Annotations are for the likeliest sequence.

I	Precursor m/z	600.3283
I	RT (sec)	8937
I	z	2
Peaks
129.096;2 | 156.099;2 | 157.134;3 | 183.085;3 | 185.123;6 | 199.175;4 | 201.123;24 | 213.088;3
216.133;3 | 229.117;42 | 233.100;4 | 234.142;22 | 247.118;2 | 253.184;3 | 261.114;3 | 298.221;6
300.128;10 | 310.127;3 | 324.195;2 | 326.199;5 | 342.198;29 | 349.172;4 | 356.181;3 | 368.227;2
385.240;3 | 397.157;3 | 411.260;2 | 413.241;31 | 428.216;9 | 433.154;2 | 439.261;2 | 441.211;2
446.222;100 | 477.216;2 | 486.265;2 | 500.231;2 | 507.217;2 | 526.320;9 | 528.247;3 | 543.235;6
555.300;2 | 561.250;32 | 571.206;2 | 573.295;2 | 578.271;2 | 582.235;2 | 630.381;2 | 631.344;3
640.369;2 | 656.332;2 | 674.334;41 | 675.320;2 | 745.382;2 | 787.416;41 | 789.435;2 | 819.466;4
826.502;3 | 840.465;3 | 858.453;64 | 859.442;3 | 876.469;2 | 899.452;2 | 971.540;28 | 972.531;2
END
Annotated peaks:
234.142	y2 +SK
349.172	y3 +D
446.222	y4 +P
561.250	y5 +D
674.334	y6 +L
787.416	y7 +L
858.453	y8 +A
971.540	y9 +I
486.265	y9 2+
229.117	b2 +DI
342.198	b3 +I
413.241	b4 +A
526.320	b5 +L
216.133	y2-H2O
428.216	y4-H2O
543.235	y5-H2O
656.332	y6-H2O
324.195	b3-H2O
201.123	a2
385.240	a4
213.088	internal DP
First choice: DIIALLDPDSK (almost certain)
Mods: none; Chemical formula: C53H90N12O19; Precursor mass error: -2.1 ppm; Intensity explained: 80%; Backbone bonds with an ion: 8 of 10; Measured neutral mass: 1198.642 Da; Stretches of unproven order: D1-I2, S10-K11

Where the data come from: Conditions of this sample: organism: marine sediment microbial community; material: marine sediment proteome. Proteins were cut into peptides with trypsin. The measurements were made on TripleTOF 5600.